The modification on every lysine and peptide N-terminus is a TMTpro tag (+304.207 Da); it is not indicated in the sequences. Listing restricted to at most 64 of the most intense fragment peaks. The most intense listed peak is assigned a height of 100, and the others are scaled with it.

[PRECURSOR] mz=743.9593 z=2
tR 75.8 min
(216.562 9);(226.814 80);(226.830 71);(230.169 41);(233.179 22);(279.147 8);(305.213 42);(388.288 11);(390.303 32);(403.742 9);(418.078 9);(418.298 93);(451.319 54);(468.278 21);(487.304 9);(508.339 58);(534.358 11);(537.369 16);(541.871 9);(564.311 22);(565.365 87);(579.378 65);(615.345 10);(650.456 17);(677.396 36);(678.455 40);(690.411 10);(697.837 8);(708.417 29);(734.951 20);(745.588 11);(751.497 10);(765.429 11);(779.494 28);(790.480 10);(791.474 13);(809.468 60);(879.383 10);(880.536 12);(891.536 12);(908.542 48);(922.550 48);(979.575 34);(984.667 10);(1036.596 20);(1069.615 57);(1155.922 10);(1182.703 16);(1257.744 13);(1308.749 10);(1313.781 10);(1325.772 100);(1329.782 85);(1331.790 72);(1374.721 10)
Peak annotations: 305.213 is intact tag | 390.303 is a1 | 418.298 is b1 | 451.319 is y1 | 508.339 is y2 | 537.369 is a2 | 565.365 is b2 | 579.378 is y3 | 650.456 is a3 | 678.455 is b3 | 690.411 is y4-H2O | 708.417 is y4 | 734.951 is precursor-H2O 2+ | 751.497 is a4 | 779.494 is b4 | 809.468 is y5 | 908.542 is b5 | 922.550 is y6 | 979.575 is b6 | 1036.596 is b7 | 1069.615 is y7
Peptide call: LFLTEAGK, probability 99%
Molecular formula: C57[13C]14H117N11[15N]4O18; Mass error: -0.8 ppm; Matched intensity: 52%; Backbone bonds with an ion: 7 of 7; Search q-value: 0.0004

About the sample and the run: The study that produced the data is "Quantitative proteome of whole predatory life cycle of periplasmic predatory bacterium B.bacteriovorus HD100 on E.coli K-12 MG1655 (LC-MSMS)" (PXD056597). Source species: Bdellovibrio bacteriovorus HD100. Digestion protease: trypsin. The mass spectrometer was Orbitrap Fusion Lumos.